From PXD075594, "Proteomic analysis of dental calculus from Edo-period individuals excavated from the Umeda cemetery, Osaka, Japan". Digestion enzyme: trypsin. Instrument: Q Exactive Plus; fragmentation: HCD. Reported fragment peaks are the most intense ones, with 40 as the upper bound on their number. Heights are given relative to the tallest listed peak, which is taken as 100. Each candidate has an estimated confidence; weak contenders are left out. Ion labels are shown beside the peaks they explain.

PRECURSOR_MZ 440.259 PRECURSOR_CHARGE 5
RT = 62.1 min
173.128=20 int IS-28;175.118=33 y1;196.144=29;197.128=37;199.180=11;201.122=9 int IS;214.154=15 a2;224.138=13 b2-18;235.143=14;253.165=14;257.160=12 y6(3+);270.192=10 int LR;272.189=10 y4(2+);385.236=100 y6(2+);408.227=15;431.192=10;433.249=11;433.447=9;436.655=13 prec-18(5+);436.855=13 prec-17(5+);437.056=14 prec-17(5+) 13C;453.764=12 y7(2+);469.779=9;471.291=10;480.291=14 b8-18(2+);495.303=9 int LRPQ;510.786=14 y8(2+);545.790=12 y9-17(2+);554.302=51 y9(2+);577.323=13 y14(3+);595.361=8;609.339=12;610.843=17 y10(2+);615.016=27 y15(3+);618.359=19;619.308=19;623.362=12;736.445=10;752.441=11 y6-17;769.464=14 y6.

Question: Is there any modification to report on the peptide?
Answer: No modification to report.

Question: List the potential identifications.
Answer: QIILRPQQISNHPEVIRR 0.99

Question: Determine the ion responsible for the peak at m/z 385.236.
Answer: The peak at m/z 385.236 is the ion y6(2+), which here means the last 6 residues (PEVIRR), charge 2+.

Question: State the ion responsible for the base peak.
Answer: m/z 385.236 is assigned as y6(2+), that is, the last 6 residues (PEVIRR), charge 2+.